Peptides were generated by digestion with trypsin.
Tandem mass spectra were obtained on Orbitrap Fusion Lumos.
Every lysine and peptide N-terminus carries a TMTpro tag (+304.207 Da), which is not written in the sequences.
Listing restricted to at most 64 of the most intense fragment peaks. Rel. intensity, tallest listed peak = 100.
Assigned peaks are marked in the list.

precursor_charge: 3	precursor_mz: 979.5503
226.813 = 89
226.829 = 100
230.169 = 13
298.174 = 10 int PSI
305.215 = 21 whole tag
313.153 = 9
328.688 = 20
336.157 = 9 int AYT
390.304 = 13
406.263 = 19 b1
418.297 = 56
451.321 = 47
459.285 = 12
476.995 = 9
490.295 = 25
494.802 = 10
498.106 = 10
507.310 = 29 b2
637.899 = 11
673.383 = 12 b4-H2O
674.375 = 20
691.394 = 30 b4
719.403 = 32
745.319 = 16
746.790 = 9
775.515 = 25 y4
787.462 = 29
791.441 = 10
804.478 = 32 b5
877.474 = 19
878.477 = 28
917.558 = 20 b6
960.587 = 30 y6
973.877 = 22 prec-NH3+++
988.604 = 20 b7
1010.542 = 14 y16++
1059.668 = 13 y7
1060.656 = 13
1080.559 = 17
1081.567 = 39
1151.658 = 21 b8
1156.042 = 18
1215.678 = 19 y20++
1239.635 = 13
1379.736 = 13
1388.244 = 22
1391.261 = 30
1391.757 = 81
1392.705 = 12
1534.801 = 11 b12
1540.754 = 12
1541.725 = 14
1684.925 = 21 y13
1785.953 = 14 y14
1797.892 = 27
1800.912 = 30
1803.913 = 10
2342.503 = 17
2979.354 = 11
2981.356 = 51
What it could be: {"TTPSIIAYTQD[Dehydrated]GETLVGQPAKR": 0.50, "TTPSIIAYTQDGET[Dehydrated]LVGQPAKR": 0.15, "TTPSIIAYT[Dehydrated]QDGETLVGQPAKR": 0.15, "TTPSIIAYTQDGE[Dehydrated]TLVGQPAKR": 0.05, "something else": 0.15}